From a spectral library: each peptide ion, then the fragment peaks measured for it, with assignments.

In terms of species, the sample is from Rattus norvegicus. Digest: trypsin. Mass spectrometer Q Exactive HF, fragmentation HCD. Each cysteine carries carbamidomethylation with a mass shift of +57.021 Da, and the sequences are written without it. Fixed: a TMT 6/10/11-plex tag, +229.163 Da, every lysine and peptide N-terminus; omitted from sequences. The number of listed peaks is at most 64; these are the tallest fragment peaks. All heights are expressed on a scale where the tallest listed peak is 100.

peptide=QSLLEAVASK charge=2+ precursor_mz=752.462
101.07	9	imm. Q
110.07	22	?
120.08	20	?
136.08	14	?
159.09	29	?
175.12	44	?
230.17	100	intact tag
248.18	24	?
330.23	12	a1
343.25	10	?
358.23	35	b1
358.72	10	?
376.28	53	y1
390.21	18	?
445.26	20	b2
451.75	28	?
463.31	28	y2
473.33	44	?
523.35	11	?
534.35	39	y3
558.35	27	b3
582.81	11	?
633.42	17	y4
658.36	13	?
671.43	24	b4
672.34	12	?
695.86	20	?
700.34	20	?
700.68	19	?
704.45	29	y5
716.42	25	?
721.40	74	?
731.70	13	?
732.04	11	?
732.37	27	?
732.70	20	?
737.71	16	?
738.04	15	?
738.38	15	?
740.71	9	?
743.45	18	?
743.95	25	p-NH3^2
746.38	37	?
746.71	64	?
747.04	36	?
747.37	17	?
770.45	25	?
799.49	32	?
800.48	38	b5
815.48	15	y6-H2O
816.45	15	?
833.49	25	y6
871.51	24	b6
902.50	16	?
933.47	13	?
946.58	18	y7
970.58	21	b7
987.58	10	?
1015.58	25	?
1041.59	12	?
1142.49	12	?
1146.70	22	y9
1345.80	17	?
1346.79	34	?
Conf.: firm, 99%

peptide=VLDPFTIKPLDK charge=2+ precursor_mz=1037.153
115.24	9	?
115.25	2	?
115.29	7	?
173.15	2	?
230.17	30	intact tag
248.18	3	?
301.24	8	a1
304.30	3	?
329.24	18	b1
376.28	38	y1
433.30	15	?
442.32	12	b2
491.30	3	y2
508.26	4	?
556.35	4	?
557.35	100	b3
637.30	6	?
686.94	5	b8^2
701.44	25	y4
716.42	13	?
750.38	4	?
758.48	4	?
758.98	54	y9^2
778.48	2	?
787.45	5	?
801.48	4	b5
816.51	10	?
849.52	15	b11^2
858.51	2	?
873.04	4	y11^2
873.55	3	?
897.45	4	?
900.53	2	?
902.52	4	b6
906.50	2	?
958.59	3	?
959.08	3	?
1009.53	3	?
1014.58	3	?
1015.61	7	b7
1028.16	7	p-H2O^2
1028.54	5	?
1028.64	5	p-NH3^2
1029.02	4	?
1058.70	10	y5
1059.72	3	?
1060.52	3	?
1141.69	7	?
1171.79	3	y6
1174.56	4	?
1177.64	3	?
1272.83	5	y7
1287.63	4	?
1324.71	3	?
1358.68	6	?
1372.87	9	b8
1515.96	3	?
1516.95	43	y9
1631.98	4	y10
1641.79	2	?
1698.02	8	b11
1745.05	4	y11
1915.23	4	?
1916.19	8	?
Conf.: firm, 99%